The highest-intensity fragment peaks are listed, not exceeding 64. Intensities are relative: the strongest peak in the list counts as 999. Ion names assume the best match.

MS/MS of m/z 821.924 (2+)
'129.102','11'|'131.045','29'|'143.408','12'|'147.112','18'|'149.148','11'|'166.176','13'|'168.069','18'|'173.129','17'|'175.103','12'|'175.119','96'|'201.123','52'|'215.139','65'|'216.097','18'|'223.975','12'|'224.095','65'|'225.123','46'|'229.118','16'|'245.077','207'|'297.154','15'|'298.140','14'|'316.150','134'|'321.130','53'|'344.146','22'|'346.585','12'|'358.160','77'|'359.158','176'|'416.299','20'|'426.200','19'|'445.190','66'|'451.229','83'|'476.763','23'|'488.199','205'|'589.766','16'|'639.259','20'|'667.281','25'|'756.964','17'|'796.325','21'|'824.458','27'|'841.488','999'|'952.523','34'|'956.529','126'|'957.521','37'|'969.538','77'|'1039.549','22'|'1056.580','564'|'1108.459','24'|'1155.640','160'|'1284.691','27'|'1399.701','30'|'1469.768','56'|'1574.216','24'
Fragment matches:
175.119: y1
416.299: y3
841.488: y7
969.538: y8
1056.580: y9
1155.640: y10
1284.691: y11
1399.701: y12
131.045: b1
359.158: b3
488.199: b4
824.458: y7-NH3
952.523: y8-NH3
476.763: y8-NH3²⁺
1039.549: y9-NH3
201.123: internal LD-CO
216.097: internal SQ
229.118: internal LD
245.077: internal DE
297.154: internal QPA
298.140: internal EVS-H2O
316.150: internal EVS
344.146: internal DEV
358.160: internal LDE
426.200: internal PAQE
Assignment: [+43.0058]-SLDEVSQPAQELKR, very likely, 85%
Modified residues: carbamylation on the N-terminus
Chemical formula: C68H115N21O26
Calculated mass: 1641.8322 Da
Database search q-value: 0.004
Protein: Collagen alpha-3(VI) chain (Col6a3, E9PWQ3)
Location: 560-573
Species: Mus musculus
Measured neutral mass: 1641.833 Da
Order not shown by the fragments: P8-E11, L12-K13

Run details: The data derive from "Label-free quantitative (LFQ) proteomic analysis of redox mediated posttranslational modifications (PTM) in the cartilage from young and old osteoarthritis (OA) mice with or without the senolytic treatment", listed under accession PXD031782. Origin (species): Mus musculus. Cartilage digested with hyaluronidase and collagenase, sequential 1 M NaCl then guanidine HCl extraction, SDS-PAGE and trypsin digestion; label-free LC-MS/MS on Q Exactive HF with open search for oxidative PTMs. Sample details: strain: C57BL/6; material: knee joint cartilage; health: osteoarthritis (anterior cruciate ligament transection). The enzyme used for digestion was trypsin. Source instrument: Q Exactive HF.